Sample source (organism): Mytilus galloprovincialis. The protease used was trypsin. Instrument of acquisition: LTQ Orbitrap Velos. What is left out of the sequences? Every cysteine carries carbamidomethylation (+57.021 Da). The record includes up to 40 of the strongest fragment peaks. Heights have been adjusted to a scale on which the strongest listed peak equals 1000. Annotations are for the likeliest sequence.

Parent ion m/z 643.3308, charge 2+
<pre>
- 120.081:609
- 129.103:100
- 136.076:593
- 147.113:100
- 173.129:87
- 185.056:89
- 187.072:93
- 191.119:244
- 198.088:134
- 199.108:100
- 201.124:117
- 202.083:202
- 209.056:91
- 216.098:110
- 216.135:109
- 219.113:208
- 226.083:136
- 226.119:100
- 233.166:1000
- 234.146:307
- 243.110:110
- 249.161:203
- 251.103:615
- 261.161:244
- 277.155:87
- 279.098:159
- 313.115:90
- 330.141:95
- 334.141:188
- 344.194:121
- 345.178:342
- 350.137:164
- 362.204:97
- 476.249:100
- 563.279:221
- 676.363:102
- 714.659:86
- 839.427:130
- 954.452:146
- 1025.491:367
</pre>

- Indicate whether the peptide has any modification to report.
  No modifications to list.

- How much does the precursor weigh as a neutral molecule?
  Computed: 1284.647 Da. Method: (m/z − 1.00728) × 2.

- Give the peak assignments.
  [(147.113, "y1 +K"), (234.146, "y2 +S"), (362.204, "y3 +Q"), (476.249, "y4 +N"), (563.279, "y5 +S"), (676.363, "y6 +L"), (839.427, "y7 +Y"), (954.452, "y8 +D"), (1025.491, "y9 +A"), (261.161, "b2 +LF"), (129.103, "y1-H2O"), (216.135, "y2-H2O"), (344.194, "y3-H2O"), (345.178, "y3-NH3"), (233.166, "a2"), (173.129, "internal LS-CO"), (187.072, "internal AD"), (191.119, "internal FA-CO"), (198.088, "internal QS-H2O"), (201.124, "internal LS"), (202.083, "internal SN"), (216.098, "internal QS"), (219.113, "internal FA"), (243.110, "internal NQ"), (249.161, "internal YL-CO"), (251.103, "internal DY-CO"), (277.155, "internal YL"), (279.098, "internal DY"), (330.141, "internal SNQ"), (334.141, "internal FAD"), (350.137, "internal ADY"), (120.081, "imm F"), (136.076, "imm Y")]

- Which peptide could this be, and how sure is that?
  LFADYLSNQSK, probability 99%

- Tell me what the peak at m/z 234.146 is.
  m/z 234.146 = y2; the last 2 residues (SK), charge 1+.

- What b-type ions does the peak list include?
  b2.